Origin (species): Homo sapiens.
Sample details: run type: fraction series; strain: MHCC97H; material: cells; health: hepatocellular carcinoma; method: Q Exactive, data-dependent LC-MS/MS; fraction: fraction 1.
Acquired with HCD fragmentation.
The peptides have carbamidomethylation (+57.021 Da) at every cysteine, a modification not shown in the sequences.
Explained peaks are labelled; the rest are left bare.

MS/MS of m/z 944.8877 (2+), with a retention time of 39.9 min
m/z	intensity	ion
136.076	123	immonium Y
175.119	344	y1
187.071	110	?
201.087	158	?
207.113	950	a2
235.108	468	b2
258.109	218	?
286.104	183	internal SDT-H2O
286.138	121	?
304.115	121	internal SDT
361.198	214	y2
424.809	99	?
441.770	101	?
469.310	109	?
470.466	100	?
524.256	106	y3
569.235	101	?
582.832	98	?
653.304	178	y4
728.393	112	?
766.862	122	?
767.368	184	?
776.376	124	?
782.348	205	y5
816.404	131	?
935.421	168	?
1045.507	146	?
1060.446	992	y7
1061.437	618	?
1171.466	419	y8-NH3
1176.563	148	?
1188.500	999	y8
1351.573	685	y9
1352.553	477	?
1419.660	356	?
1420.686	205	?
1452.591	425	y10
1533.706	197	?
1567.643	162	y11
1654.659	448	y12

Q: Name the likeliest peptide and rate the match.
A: SFSDTYQDYEEYWR
Conf.: firm
Competing matches: none found

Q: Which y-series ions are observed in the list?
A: y1, y2, y3, y4, y5, y7, y8, y9, y10, y11 and y12.